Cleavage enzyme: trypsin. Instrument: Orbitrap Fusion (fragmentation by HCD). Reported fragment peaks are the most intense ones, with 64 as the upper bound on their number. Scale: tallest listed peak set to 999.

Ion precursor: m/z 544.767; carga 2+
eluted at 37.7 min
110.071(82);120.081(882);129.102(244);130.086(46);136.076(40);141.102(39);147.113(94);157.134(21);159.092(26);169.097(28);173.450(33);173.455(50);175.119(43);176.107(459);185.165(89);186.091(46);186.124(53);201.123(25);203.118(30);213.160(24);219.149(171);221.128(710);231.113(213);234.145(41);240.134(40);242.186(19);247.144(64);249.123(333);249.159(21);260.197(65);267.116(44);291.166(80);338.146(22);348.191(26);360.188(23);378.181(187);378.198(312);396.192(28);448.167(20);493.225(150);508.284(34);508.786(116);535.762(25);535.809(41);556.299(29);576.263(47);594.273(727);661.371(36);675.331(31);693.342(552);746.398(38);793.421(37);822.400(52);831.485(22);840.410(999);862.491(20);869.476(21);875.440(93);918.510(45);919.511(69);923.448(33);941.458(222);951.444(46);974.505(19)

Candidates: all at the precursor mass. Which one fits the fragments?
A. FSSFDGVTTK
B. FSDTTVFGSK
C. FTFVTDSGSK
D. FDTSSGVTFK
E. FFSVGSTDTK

FTFVTDSGSK, choice C. Ion types: b and y; matched: 2 for A, 4 for B, 11 for C, 2 for D and 2 for E.

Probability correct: 0.99
Assignments: 120.081 imm. F | 129.102 y1-H2O | 130.086 y1-NH3 | 147.113 y1 | 201.123 int VT | 219.149 int FV-CO | 221.128 a2 | 231.113 b2-H2O | 234.145 y2 | 247.144 int FV | 249.123 b2 | 291.166 y3 | 348.191 int TFV | 360.188 y4-H2O | 378.181 b3-H2O | 378.198 y4 | 396.192 b3 | 493.225 y5 | 535.762 p-H2O++ | 576.263 y6-H2O | 594.273 y6 | 675.331 y7-H2O | 693.342 y7 | 822.400 y8-H2O | 840.410 y8 | 923.448 y9-H2O | 941.458 y9